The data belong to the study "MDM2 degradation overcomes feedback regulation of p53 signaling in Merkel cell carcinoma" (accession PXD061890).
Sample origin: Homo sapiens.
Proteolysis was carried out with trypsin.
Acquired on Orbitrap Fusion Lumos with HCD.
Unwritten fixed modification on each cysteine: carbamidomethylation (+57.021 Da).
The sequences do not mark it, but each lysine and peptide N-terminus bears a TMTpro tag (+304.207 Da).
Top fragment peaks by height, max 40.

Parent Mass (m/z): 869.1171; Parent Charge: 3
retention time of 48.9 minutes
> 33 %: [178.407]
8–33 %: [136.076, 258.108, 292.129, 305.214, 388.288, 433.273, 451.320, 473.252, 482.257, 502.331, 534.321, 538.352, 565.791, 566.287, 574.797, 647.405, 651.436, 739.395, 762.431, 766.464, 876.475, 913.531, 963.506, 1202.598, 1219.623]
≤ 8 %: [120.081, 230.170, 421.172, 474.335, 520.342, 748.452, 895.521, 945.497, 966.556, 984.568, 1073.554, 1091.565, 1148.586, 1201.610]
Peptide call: none found
Observed mass: 2604.329 Da